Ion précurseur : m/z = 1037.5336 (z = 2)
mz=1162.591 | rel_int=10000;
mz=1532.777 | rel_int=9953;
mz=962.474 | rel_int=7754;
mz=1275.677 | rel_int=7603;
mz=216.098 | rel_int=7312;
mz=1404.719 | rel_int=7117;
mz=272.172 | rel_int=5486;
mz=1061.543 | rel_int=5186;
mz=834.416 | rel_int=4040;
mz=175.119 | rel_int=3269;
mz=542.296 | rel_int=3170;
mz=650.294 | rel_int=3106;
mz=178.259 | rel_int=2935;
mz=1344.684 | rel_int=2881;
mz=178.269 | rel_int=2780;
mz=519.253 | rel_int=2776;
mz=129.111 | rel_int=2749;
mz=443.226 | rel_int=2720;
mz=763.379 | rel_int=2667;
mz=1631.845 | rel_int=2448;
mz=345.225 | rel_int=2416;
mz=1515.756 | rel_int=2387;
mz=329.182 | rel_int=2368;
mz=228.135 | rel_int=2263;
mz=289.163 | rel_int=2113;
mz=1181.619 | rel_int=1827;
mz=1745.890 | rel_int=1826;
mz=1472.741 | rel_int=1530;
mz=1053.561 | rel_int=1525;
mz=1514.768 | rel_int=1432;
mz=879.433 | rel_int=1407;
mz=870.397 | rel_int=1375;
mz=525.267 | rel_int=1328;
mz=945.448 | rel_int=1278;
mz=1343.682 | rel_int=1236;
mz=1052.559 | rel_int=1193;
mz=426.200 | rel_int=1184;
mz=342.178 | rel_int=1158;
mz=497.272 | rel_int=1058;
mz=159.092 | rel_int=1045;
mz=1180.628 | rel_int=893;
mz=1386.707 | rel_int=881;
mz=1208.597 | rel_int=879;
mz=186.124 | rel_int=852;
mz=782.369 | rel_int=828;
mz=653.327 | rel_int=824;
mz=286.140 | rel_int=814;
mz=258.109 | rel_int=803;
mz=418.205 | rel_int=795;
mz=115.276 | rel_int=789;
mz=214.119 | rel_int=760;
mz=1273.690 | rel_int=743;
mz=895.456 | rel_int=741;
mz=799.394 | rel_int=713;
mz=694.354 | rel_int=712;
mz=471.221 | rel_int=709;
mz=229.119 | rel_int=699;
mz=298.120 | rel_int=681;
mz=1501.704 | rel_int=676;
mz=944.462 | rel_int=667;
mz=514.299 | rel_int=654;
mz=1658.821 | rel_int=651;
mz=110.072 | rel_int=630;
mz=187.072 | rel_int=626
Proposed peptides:
- TNINVQELTVQALMTENR (prob. 0.99)
Monoisotopic mass: 2073.0525 Da
Precursor error: +0.1 ppm
Bonds covered: 16 of 17
Neutral mass: 2073.053 Da
Order not fixed by the main ion series: T1-N2
Peaks accounted for: y1 at 175.12, int NV-CO at 186.12, int NV at 214.12, b2 at 216.10, int NI at 228.14, int QE at 258.11, y2 at 289.16, b3 at 329.18, int NIN at 342.18, y3 at 418.21, b4-NH3 at 426.20, b4 at 443.23, int NVQE at 471.22, a5 at 514.30, y4 at 519.25, b5-NH3 at 525.27, b5 at 542.30, y5 at 650.29, b6-NH3 at 653.33, y12-NH3++ at 694.35, y6 at 763.38, b7-NH3 at 782.37, b7 at 799.39, y7 at 834.42, b8-NH3 at 895.46, y8-H2O at 944.46, y8-NH3 at 945.45, y8 at 962.47, y9 at 1061.54, y10 at 1162.59, y11 at 1275.68, y12-H2O at 1386.71, y12 at 1404.72, y13-H2O at 1514.77, y13-NH3 at 1515.76, y13 at 1532.78, y14 at 1631.85, y15 at 1745.89

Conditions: The origin of the sample is Rhizobium etli CFN 42. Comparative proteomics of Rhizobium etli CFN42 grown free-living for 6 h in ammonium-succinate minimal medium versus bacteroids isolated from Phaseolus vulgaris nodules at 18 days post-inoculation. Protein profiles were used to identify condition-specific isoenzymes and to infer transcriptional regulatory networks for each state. Cells lysed in urea/CHAPS, reduced, alkylated with IAA, ethanol-precipitated, lysines chemically acetylated, trypsin-digested, SDC removed; nano-LC-MS/MS on Orbitrap, MaxQuant label-free identification. Experimental condition: strain: CFN42; material: free-living cells; setting: free-living culture; time: 6 h growth; medium: minimal medium with ammonium chloride and succinate. Peptides were generated by digestion with trypsin. How were the spectra acquired? On LTQ, using HCD.